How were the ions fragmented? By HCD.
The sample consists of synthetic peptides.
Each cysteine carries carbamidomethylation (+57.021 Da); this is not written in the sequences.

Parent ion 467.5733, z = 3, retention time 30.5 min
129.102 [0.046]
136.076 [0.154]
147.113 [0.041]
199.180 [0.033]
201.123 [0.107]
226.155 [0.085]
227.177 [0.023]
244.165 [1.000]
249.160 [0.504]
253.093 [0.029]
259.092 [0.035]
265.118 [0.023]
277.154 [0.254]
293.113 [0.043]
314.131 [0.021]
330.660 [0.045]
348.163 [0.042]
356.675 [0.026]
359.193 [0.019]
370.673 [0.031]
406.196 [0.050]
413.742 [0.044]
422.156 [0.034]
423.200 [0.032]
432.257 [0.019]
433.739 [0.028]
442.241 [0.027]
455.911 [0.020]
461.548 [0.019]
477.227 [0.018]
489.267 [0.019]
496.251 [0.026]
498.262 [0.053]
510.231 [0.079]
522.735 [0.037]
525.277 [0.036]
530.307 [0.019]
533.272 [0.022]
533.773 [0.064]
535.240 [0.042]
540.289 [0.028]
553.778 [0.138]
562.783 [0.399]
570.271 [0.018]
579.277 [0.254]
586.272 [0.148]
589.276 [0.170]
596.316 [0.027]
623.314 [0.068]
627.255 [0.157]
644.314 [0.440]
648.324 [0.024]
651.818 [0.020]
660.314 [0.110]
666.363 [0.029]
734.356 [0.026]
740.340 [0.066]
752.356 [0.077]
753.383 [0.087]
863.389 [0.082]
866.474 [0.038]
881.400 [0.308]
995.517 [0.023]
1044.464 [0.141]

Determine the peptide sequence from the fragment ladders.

The 3+ precursor at m/z 467.5733 corresponds to a neutral mass of 1399.698 Da.

The y ions, taken from the C-terminus, build up from water plus a proton (19.018):
y1 147.113: +128.095 = K
y2 244.165: +97.052 = P
y3 359.193: +115.028 = D
y4 496.251: +137.058 = H
y6 666.363: +170.112 = perhaps A + V, or G + L/I (order unknown)
y7 753.383: +87.020 = S
y8 866.474: +113.091 = L/I
y9 995.517: +129.043 = E
From: last y ion; to: whole peptide (MH+); difference: 405.19 = an unassigned stretch

The b ions, taken from the N-terminus, build up from a proton (1.007):
b2 277.154: +276.147 = perhaps L/I + Y (order unknown)
b3 406.196: +129.042 = E
b4 535.240: +129.044 = E
b5 648.324: +113.084 = L/I

Sequence with mass gaps: [276.147 Da]EELS[170.112 Da]HDPK. L is written for L/I.

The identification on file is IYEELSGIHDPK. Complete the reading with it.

Gap 276.147 -> IY (276.147)
Gap 170.112 -> GI (170.106)
Peptide mass: 1399.698 Da (calculated).

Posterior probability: 0.99
Explained peaks:
y2: 244.165
a2: 249.160
y11 2+: 644.314
y10 2+: 562.783
b2: 277.154
b10 2+: 579.277
imm(Y): 136.076
y10-H2O 2+: 553.778
internal-LS: 201.123
y7: 753.383
y2-H2O: 226.155
y9 2+: 498.262
b3: 406.196
y1-H2O: 129.102
internal-YE: 293.113
b4: 535.240
y1: 147.113
y8: 866.474
internal-EE: 259.092
internal-YEE: 422.156
internal-GIHD: 423.200
internal-HD: 253.093
y6: 666.363
y8 2+: 433.739
y4: 496.251
b5: 648.324
internal-YE-CO: 265.118
y9: 995.517
y3: 359.193
b10-H2O 2+: 570.271